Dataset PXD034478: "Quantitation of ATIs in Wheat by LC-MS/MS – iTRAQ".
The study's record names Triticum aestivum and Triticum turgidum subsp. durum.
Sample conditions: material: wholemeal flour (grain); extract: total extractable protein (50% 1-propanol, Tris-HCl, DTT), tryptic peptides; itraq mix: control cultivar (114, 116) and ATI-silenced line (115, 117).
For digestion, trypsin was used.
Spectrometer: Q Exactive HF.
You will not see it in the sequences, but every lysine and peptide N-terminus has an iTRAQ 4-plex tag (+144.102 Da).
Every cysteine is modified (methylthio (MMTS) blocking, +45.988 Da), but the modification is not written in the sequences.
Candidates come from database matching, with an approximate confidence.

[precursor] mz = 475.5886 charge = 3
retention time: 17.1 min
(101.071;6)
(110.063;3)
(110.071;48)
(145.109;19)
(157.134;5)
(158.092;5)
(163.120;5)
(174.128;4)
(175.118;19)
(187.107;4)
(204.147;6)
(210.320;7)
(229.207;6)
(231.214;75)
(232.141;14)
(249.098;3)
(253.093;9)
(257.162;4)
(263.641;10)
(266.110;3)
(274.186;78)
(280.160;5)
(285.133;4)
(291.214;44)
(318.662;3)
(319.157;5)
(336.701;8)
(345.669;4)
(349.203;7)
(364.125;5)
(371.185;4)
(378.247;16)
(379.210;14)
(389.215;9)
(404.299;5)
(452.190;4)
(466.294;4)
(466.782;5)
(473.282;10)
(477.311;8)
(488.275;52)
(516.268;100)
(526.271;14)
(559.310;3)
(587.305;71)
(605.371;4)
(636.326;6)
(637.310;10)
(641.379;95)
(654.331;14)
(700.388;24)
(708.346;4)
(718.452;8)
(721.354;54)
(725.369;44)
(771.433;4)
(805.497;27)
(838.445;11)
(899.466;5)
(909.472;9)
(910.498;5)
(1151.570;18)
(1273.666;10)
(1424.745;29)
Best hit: SFHALAQHDVR 99%
Precursor mass error: -0.2 ppm
Backbone bonds with an ion: 10 of 10
Precursor neutral mass: 1423.744 Da
Order not fixed by the main ion series: none
Assigned peaks: 101.071 = immonium Q | 110.071 = immonium H | 145.109 = intact tag | 158.092 = y1-17 | 175.118 = y1 | 204.147 = a1 | 232.141 = b1 | 253.093 = int. HD | 257.162 = y2-17 | 263.641 = y4^2+ | 274.186 = y2 | 285.133 = int. FH | 318.662 = y5-18^2+ | 319.157 = y5-17^2+ | 379.210 = b2 | 389.215 = y3 | 452.190 = int. AQHD | 488.275 = a3 | 516.268 = b3 | 526.271 = y4 | 559.310 = a4 | 587.305 = b4 | 636.326 = y5-18 | 637.310 = y5-17 | 654.331 = y5 | 700.388 = b5 | 708.346 = y6-17 | 725.369 = y6 | 771.433 = b6 | 838.445 = y7 | 1151.570 = b9 | 1424.745 = prec